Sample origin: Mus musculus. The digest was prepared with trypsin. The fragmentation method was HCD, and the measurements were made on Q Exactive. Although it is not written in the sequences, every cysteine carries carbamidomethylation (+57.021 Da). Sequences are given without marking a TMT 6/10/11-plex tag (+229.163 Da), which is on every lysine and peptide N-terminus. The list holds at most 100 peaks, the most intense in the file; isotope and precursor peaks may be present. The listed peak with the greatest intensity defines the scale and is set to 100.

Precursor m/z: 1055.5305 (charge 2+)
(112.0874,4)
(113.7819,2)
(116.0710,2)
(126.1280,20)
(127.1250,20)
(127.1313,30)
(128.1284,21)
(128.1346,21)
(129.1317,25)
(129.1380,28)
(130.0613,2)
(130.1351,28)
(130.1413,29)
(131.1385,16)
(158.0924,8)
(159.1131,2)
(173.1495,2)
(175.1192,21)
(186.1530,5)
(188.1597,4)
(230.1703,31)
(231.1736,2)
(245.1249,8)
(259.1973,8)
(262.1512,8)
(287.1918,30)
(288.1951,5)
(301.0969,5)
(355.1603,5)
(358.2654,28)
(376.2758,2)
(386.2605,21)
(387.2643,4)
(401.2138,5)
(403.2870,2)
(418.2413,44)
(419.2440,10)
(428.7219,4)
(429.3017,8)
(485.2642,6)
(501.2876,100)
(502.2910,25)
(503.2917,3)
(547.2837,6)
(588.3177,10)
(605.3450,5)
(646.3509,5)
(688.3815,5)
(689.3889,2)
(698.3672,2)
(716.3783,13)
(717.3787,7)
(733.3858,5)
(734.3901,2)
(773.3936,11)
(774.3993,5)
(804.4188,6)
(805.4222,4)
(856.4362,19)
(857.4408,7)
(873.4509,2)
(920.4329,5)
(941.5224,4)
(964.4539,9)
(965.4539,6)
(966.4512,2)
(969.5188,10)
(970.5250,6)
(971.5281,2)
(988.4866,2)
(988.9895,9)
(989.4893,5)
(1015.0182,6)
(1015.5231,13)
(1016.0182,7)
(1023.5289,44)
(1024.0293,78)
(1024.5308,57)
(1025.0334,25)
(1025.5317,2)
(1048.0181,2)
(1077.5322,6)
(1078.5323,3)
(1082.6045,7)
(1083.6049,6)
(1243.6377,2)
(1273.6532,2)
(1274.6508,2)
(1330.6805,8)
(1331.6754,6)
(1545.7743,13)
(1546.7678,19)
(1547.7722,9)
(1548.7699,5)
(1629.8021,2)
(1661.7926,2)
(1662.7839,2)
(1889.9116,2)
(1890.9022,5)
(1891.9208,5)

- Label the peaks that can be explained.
  y1 +R at 175.1192 | y2 +S at 262.1512 | y4 +GV at 418.2413 | y5 +E at 547.2837 | y6 +V at 646.3509 | y7 +S at 733.3858 | y8 +A at 804.4188 | y9 +C at 964.4539 | y10 +L at 1077.5322 | b1 +G at 287.1918 | b2 +V at 386.2605 | b3 +D at 501.2876 | b4 +S at 588.3177 | b5 +Q at 716.3783 | b6 +G at 773.3936 | b7 +M(ox) at 920.4329 | y1-NH3 at 158.0924 | y2-NH3 at 245.1249 | y4-NH3 at 401.2138 | y12-CH4SO at 1273.6532 | y13-CH4SO at 1330.6805 | b5-H2O at 698.3672 | b7-CH4SO at 856.4362 | b8-CH4SO at 969.5188 | b9-CH4SO at 1082.6045 | b13-H2O at 1545.7743 | a1 at 259.1973 | a2 at 358.2654 | a5 at 688.3815 | precursor-CH4SO^2 at 1023.5289 | immonium R-NH3 at 112.0874 | intact tag at 230.1703 | tag reporter at 126.1280 | tag reporter at 127.1250 | tag reporter at 127.1313 | tag reporter at 128.1284 | tag reporter at 128.1346 | tag reporter at 129.1317 | tag reporter at 129.1380 | tag reporter at 130.1351 | tag reporter at 130.1413 | tag reporter at 131.1385 | intact tag iso1 at 231.1736 | b1 iso1 at 288.1951 | b2 iso1 at 387.2643 | y4 iso1 at 419.2440 | b3 iso1 at 502.2910 | b3 iso2 at 503.2917 | a5 iso1 at 689.3889 | b5 iso1 at 717.3787 | y7 iso1 at 734.3901 | b6 iso1 at 774.3993 | y8 iso1 at 805.4222 | b7-CH4SO iso1 at 857.4408 | y9 iso1 at 965.4539 | y9 iso2 at 966.4512 | b8-CH4SO iso1 at 970.5250 | b8-CH4SO iso2 at 971.5281 | precursor-CH4SO^2 iso1 at 1024.0293 | precursor-CH4SO^2 iso2 at 1024.5308 | precursor-CH4SO^2 iso3 at 1025.0334 | y10 iso1 at 1078.5323 | b9-CH4SO iso1 at 1083.6049 | y12-CH4SO iso1 at 1274.6508 | y13-CH4SO iso1 at 1331.6754 | b13-H2O iso1 at 1546.7678 | b13-H2O iso2 at 1547.7722 | b13-H2O iso3 at 1548.7699

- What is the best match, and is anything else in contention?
  - GVDSQGM(ox)LLCASVEGVSR	99%

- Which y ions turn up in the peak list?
  y1, y2, y4, y5, y6, y7, y8, y9 and y10.